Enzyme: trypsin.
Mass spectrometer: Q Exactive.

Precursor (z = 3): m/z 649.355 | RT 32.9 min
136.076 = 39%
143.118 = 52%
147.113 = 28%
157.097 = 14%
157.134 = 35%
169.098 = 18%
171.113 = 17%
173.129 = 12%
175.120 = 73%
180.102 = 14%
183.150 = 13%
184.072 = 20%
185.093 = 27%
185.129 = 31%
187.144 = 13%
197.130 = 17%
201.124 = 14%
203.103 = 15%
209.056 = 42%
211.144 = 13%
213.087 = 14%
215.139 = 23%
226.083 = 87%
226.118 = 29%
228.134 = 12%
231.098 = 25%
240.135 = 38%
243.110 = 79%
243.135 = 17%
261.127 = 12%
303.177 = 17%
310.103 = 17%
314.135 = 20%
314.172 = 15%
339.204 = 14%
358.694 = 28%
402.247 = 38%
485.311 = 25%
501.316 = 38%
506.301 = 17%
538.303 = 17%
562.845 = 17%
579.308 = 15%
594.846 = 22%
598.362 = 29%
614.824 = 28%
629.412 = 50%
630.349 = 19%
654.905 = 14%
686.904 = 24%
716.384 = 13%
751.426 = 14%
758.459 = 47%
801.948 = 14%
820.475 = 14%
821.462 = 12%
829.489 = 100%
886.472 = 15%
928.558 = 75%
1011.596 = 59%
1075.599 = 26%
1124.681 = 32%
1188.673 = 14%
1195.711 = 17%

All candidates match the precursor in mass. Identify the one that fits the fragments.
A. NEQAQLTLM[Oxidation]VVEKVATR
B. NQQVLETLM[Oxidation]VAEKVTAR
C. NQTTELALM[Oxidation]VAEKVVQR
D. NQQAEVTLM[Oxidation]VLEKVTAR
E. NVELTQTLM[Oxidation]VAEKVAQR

Candidate C, NQTTELALM[Oxidation]VAEKVVQR. b and y ion matches: 2 for A, 3 for B, 17 for C, 3 for D and 3 for E.

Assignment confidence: very strong, 99%
Ions assigned: 143.118: internal VA-CO; 157.134: internal LA-CO; 171.113: internal VA; 175.120: y1+; 185.093: internal TT-H2O; 185.129: internal LA; 203.103: internal TT; 213.087: internal TE-H2O; 215.139: internal EL-CO; 226.083: b2-NH3+; 228.134: internal VQ; 231.098: internal TE; 243.110: b2+; 243.135: internal EL; 261.127: internal LM[Oxidation]; 303.177: y2+; 314.172: internal ELA; 402.247: y3+; 501.316: y4+; 506.301: y9-CH4SO++; 538.303: y9++; 562.845: y10-CH4SO++; 594.846: y10++; 629.412: y5+; 654.905: y12-CH4SO++; 686.904: y12++; 751.426: y13++; 758.459: y6+; 801.948: y14++; 829.489: y7+; 886.472: b16++; 928.558: y8+; 1011.596: y9-CH4SO+; 1075.599: y9+; 1124.681: y10-CH4SO+; 1188.673: y10+